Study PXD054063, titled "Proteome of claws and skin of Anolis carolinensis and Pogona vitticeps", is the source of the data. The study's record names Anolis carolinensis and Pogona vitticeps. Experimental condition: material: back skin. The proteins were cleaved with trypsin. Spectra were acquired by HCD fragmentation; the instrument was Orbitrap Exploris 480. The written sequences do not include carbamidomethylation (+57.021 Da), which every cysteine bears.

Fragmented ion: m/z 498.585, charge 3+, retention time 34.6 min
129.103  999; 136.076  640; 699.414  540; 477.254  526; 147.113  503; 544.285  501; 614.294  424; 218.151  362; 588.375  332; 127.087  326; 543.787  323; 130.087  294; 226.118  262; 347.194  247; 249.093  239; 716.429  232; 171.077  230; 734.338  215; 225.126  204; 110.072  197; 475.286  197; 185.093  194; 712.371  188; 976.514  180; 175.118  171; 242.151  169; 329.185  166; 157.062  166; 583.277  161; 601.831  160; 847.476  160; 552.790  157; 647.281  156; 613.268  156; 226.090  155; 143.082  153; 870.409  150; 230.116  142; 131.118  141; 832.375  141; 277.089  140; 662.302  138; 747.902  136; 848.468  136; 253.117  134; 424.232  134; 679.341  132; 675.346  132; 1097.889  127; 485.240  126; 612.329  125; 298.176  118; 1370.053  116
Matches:
#1 M(ox)EIQEMQLKEAK	possible
#2 M(ox)ELQEMQLKEAK	possible
I/L variants: identical fragment masses.
Observed mass: 1492.733 Da
Ions assigned under the best match: 147.113 is y1; 218.151 is y2; 347.194 is y3; 475.286 is y4; 588.375 is y5; 716.429 is y6; 847.476 is y7; 424.232 is y7(2+); 976.514 is y8; 552.790 is y9(2+); 277.089 is b2; 647.281 is b5; 129.103 is y1-H2O; 130.087 is y1-NH3; 329.185 is y3-H2O; 699.414 is y6-NH3; 543.787 is y9-H2O(2+); 544.285 is y9-NH3(2+); 583.277 is b5-CH4SO; 249.093 is a2; 477.254 is precursor-CH4SO(3+)